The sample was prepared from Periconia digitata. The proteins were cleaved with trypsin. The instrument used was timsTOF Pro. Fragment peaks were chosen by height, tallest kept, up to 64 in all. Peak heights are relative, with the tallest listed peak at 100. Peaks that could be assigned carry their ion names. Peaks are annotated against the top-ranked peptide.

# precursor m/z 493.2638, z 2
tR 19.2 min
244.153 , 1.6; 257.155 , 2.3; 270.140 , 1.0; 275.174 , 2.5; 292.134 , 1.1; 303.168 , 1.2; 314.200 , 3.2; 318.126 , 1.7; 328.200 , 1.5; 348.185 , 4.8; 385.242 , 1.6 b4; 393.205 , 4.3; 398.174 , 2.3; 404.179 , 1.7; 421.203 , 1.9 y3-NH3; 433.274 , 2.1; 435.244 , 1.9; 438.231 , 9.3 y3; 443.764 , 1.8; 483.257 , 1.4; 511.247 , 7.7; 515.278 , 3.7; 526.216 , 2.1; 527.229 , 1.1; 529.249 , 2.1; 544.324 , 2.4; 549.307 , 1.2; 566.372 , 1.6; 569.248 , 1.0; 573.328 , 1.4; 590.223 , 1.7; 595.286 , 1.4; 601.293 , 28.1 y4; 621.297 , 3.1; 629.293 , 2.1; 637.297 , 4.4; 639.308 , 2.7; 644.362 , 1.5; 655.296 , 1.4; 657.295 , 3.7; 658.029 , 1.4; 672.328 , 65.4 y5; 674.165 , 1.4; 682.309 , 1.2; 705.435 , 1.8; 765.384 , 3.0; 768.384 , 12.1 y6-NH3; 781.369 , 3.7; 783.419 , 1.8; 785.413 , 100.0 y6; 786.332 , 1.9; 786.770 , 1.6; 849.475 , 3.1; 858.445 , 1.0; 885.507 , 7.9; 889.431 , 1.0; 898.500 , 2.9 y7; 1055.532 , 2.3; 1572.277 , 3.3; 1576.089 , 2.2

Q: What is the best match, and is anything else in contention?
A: SIIAYYQK
Match confidence: near certain
Next best: none close

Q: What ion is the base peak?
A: The peak at m/z 785.413 is the ion y6, which here means the last 6 residues (IAYYQK), charge 1+.